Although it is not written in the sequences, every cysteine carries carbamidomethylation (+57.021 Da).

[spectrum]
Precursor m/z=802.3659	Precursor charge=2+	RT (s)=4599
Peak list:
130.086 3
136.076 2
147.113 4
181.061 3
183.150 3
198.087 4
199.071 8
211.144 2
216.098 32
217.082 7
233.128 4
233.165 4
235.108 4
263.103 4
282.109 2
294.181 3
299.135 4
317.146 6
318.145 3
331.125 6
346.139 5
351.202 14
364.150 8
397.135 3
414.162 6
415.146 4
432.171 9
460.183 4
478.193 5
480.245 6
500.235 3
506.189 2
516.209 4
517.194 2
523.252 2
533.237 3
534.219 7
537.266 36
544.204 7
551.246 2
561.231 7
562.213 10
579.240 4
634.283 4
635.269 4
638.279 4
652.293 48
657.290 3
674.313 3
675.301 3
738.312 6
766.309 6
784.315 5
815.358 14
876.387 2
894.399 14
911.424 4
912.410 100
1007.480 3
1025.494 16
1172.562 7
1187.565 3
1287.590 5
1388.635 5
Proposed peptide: TNTDFLPYN[Deamidated]GEGFK
Confidence: 99%
Modified residues: deamidation on N9; Formula: C73H102N16O25; Matched intensity: 84%; Cleavages seen: 12 of 13; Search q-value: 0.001; Source protein: 23 kDa subunit of oxygen evolving system of photosystem II (KK1_035549, A0A151RKE1); Protein positions: 53-66; Taxon: Cajanus cajan; Residues whose order the peaks leave open: T1-N2
Explained peaks: 130.086 (y1-NH3); 136.076 (Imm-Y); 147.113 (y1); 183.150 (int(LP-CO)); 198.087 (b2-H2O); 199.071 (b2-NH3); 211.144 (int(LP)); 216.098 (b2); 217.082 (int(TD)); 235.108 (int(DF-CO)); 263.103 (int(DF)); 294.181 (y2); 299.135 (b3-H2O); 317.146 (b3); 331.125 (int(NTD)); 346.139 (int(TDF-H2O)); 351.202 (y3); 364.150 (int(TDF)); 414.162 (b4-H2O); 415.146 (b4-NH3); 432.171 (b4); 478.193 (int(NTDF)); 480.245 (y4); 537.266 (y5); 551.246 (a5); 561.231 (b5-H2O); 562.213 (b5-NH3); 579.240 (b5); 634.283 (y6-H2O); 635.269 (y6-NH3); 652.293 (y6); 674.313 (b6-H2O); 675.301 (b6-NH3); 815.358 (y7); 894.399 (y8-H2O); 912.410 (y8); 1007.480 (y9-H2O); 1025.494 (y9); 1172.562 (y10); 1287.590 (y11); 1388.635 (y12)

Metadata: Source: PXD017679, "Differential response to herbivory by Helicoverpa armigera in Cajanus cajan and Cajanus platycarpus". Organism: Cajanus cajan. Sample conditions: material: leaf. Digestion protease: trypsin. The mass spectrometer used for acquisition was Q Exactive HF.